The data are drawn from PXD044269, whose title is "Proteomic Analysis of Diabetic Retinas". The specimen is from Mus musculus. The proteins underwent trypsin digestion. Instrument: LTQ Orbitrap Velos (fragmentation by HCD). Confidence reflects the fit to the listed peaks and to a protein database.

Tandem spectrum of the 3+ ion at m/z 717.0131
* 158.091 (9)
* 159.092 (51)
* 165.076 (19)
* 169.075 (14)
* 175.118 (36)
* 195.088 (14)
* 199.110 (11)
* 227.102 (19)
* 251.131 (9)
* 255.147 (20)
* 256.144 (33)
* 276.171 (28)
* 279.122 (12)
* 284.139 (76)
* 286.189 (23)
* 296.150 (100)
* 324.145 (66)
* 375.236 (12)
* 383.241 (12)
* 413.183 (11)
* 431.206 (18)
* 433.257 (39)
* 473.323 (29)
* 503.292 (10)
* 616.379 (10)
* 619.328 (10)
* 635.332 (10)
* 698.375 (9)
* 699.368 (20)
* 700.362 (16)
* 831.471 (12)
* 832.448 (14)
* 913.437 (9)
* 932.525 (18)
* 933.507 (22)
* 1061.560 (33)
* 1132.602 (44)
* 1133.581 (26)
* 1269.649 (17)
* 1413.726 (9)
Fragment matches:
ion	m/z
y1-NH3	158.091
imm. W	159.092
y1	175.118
int PE-CO	199.110
int PE	227.102
int WP-CO	256.144
int WP	284.139
a2	296.150
b2	324.145
y3	375.236
int WPE	413.183
y4	503.292
y5	616.379
y11(2+)	635.332
y7	831.471
y16(2+)	913.437
y8	932.525
y9	1061.560
y10	1132.602
y11	1269.649
y13	1413.726
First choice: HWPEWGSHAQ[Deamidated]TSQIQSIR
P(correct): 0.65
Not ruled out: HWPEWGSHAQTSQ[Deamidated]IQSIR (confidence 0.30)
Localization is not certain.